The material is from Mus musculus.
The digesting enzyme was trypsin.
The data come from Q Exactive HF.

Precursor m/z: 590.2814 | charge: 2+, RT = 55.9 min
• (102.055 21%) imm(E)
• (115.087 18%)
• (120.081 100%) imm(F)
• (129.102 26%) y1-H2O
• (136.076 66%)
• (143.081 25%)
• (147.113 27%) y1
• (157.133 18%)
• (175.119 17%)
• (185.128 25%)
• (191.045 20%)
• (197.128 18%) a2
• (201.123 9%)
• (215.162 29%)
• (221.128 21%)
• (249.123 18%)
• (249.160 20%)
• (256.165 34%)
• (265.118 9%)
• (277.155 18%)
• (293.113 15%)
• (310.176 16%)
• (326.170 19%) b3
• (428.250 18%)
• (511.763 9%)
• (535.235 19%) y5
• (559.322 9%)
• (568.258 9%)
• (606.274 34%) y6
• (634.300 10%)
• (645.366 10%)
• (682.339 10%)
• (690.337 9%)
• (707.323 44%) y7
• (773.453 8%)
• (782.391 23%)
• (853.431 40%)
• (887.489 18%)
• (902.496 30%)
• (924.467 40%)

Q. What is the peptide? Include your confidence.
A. {"(-17.03)-QLTFTAEDSGK": 0.99}

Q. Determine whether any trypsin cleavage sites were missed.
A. Missed cleavages: none.

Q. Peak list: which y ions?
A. y1, y5, y6 and y7.